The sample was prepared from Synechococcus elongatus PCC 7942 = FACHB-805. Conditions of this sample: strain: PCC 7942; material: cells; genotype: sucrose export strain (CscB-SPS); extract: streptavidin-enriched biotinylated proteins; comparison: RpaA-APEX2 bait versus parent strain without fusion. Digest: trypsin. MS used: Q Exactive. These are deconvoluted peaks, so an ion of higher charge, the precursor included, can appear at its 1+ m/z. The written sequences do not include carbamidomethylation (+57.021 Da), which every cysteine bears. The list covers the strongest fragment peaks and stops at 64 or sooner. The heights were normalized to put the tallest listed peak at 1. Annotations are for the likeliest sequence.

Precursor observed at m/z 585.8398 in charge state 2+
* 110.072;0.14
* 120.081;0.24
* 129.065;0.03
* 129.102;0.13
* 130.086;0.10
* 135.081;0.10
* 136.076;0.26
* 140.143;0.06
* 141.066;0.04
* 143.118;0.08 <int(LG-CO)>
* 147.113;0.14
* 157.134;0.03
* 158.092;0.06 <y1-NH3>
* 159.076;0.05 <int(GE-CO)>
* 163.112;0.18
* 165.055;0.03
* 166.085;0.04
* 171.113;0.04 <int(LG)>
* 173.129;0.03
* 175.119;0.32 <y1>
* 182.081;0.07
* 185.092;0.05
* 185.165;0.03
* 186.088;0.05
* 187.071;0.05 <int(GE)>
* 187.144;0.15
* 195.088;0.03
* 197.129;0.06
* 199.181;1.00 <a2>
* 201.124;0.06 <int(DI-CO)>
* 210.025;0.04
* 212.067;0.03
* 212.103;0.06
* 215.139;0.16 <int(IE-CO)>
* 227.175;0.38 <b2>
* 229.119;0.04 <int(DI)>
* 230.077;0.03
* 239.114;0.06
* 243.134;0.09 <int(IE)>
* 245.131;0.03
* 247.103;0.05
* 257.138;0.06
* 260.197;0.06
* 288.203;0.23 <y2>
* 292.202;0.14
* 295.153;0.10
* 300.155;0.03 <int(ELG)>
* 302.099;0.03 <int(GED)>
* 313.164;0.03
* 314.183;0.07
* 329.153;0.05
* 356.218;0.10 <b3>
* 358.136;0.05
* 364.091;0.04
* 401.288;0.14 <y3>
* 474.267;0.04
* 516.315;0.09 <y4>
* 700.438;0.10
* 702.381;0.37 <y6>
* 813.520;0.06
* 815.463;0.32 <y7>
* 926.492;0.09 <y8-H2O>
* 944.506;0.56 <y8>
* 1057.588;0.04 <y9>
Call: LIELGEDILR [high]
Modified residues: none; Chemical formula: C52H91N13O17; Theoretical neutral mass: 1169.6656 Da; Intensity explained: 58%; Bonds covered: 8 of 9; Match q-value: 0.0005; Protein match: DhnA (SEB0018, Q935X8); Protein positions: 185-194; Species: Synechococcus elongatus; Measured neutral mass: 1169.665 Da; Order not fixed by the main ion series: G5-E6